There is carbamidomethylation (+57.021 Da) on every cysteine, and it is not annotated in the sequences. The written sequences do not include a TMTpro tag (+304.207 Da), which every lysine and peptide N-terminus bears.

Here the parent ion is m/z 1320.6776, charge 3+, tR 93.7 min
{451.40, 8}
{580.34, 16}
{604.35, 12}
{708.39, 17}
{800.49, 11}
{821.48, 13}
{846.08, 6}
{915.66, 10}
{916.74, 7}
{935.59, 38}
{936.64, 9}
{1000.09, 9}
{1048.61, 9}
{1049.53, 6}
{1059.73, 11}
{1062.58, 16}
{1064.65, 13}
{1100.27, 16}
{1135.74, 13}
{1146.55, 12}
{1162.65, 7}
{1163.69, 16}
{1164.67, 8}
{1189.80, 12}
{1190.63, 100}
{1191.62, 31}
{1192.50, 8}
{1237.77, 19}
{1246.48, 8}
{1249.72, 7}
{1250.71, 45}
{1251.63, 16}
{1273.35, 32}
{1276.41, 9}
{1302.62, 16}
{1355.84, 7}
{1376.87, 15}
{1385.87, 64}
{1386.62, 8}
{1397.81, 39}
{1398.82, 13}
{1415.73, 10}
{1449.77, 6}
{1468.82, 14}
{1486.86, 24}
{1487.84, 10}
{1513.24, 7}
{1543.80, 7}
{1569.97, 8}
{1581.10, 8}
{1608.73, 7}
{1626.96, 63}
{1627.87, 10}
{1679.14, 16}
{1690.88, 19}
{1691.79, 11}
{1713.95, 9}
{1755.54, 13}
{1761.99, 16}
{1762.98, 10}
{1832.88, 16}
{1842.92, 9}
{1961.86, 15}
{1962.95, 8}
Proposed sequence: GLEPVDFQPQAGFAAEGVESGTAFSDINLQEK (0.99)
PTMs: only the fixed ones
Mass error: +0.6 ppm
Intensity explained: 91%
Bond coverage: 25 of 31
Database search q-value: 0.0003
Species: Homo sapiens
Assigned peaks: y1 at 451.40; y2 at 580.34; b3 at 604.35; y3 at 708.39; b5 at 800.49; y4 at 821.48; b13²⁺ at 846.08; b6 at 915.66; y5 at 935.59; y5 M+1 at 936.64; y16²⁺ at 1000.09; y6 at 1048.61; y6 M+1 at 1049.53; b18²⁺ at 1059.73; b7 at 1062.58; y17²⁺ at 1064.65; y18²⁺ at 1100.27; y19²⁺ at 1135.74; a8 at 1162.65; y7 at 1163.69; y7 M+1 at 1164.67; b8 at 1190.63; b8 M+1 at 1191.62; y21²⁺ or b22-H2O²⁺ at 1237.77; b22²⁺ at 1246.48; y8 at 1250.71; y8 M+1 at 1251.63; y22²⁺ at 1273.35; b24²⁺ at 1355.84; y24-H2O²⁺ at 1376.87; y24²⁺ at 1385.87; y9 at 1397.81; y9 M+1 at 1398.82; b10 at 1415.73; y25²⁺ at 1449.77; y10 at 1468.82; b11 at 1486.86; b11 M+1 at 1487.84; b27²⁺ at 1513.24; b12 at 1543.80; y11 at 1569.97; y27²⁺ at 1581.10; y12-H2O at 1608.73; y12 or b29²⁺ at 1626.96; y29²⁺ at 1679.14; b13 or b30²⁺ at 1690.88; y13 at 1713.95; b31²⁺ at 1755.54; b14 at 1761.99; b14 M+1 at 1762.98; b15 at 1832.88; y14 at 1842.92; b16 at 1961.86; b16 M+1 at 1962.95

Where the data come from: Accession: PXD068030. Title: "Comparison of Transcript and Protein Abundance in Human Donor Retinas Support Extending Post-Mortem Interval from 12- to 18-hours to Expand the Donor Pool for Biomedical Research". The specimen is from Homo sapiens. Experimental condition: material: retina (macular punch inferior to fovea); mixed in multiplex: post-mortem interval 12 h and 18 h, 7 donors; fraction: high pH fraction 26% acetonitrile. Proteins were cut into peptides with trypsin. For these measurements the instrument was Orbitrap Eclipse and fragmentation was done by CID. Fragments were measured at unit resolution, so match them within 0.5 m/z.